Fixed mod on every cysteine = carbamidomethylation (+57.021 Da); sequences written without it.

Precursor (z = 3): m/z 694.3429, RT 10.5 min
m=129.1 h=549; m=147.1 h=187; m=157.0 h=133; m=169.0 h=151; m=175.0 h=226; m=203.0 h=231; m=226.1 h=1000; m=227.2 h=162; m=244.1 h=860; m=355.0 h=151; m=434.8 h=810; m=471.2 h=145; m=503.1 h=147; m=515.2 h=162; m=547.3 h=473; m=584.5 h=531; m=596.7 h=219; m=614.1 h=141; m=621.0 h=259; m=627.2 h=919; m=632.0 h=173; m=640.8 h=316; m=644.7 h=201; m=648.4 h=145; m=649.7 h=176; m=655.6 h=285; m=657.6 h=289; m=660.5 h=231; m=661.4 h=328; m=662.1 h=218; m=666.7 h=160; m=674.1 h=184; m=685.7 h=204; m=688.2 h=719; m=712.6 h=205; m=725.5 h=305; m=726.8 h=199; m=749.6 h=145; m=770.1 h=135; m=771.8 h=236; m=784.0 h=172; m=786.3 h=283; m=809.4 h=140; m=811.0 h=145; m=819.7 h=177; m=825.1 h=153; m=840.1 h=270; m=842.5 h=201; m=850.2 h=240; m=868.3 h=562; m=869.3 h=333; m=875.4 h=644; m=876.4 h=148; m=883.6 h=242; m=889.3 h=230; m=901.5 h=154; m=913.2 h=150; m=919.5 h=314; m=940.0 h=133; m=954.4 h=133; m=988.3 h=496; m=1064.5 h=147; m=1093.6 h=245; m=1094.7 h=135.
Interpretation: SDEGNEKEVPKPQEQAAPK, probability 99%
Molecular formula: C87H141N25O34
Calculated monoisotopic mass: 2080.0073 Da
Precursor error: -0.2 ppm
Cleavages seen: 11 of 18
Measured neutral mass: 2080.007 Da
Order not shown by the fragments: S1-D2, G4-N5, P10-K11, Q13-A17
Marked peaks: y1-H2O 129.1 | y1 147.1 | a2 175.0 | b2 203.0 | y2-H2O 226.1 | y2 244.1 | y8(2+) 434.8 | b5 503.1 | y10(2+) 547.3 | y11(2+) 596.7 | b6-H2O 614.1 | y17(3+) 627.2 | b6 632.0 | b12(2+) 655.6 | y12(2+) 661.4 | parent-H2O(3+) 688.2 | y13(2+) 725.5 | y8 868.3 | y8+i 869.3 | y16(2+) 875.4 | b8 889.3 | b17(2+) 919.5 | y17(2+) 940.0 | b9 988.3 | y10 1093.6 | y10+i 1094.7

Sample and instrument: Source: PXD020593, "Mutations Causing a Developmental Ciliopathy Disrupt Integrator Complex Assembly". The study's record names Drosophila melanogaster and Homo sapiens. Conditions of this sample: strain: S2. enzyme=trypsin. Data were collected on Orbitrap Fusion. MS2 resolution: low (0.5 m/z tolerance).